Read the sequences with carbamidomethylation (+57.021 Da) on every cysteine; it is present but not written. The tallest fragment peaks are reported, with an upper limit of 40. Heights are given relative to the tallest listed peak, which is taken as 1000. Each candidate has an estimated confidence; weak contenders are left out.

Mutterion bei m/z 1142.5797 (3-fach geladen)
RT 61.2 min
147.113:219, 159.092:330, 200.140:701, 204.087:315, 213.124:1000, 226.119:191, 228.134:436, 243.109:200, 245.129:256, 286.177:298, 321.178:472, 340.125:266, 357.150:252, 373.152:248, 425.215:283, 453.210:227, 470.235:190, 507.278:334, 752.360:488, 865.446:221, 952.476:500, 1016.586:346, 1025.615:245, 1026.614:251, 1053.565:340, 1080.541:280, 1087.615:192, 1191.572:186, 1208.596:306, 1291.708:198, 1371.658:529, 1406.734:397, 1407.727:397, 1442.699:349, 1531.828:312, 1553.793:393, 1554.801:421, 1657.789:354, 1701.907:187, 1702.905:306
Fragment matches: y1 147.113 | y3 321.178 | y5 507.278 | y7 752.360 | y8 865.446 | y9 952.476 | y10 1080.541 | y11 1208.596 | y12 1371.658 | y13 1442.699 | y15 1657.789 | b3 286.177 | b11 1053.565 | y11-NH3 1191.572 | W immonium 159.092
Assignment: TALVEQTGGPVTWDSLISQAYQQSINMSVSSK
ID confidence: 0.90
Elemental formula: C148H237N39O52S
Precursor mass error: +10.3 ppm
Intensity explained: 39%
Order not fixed by the main ion series: T1-L3, V4-V11, T12-I17, S18-Q19, N26-M27, S28-V29

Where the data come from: Sample origin: Arabidopsis thaliana. Conditions of this sample: strain: Columbia-0; material: germinating seeds; genotype: wild type; extract: total protein, chloroform/methanol precipitation, tryptic digest. Enzymatic digestion was performed using trypsin. Acquired on Q Exactive HF with HCD.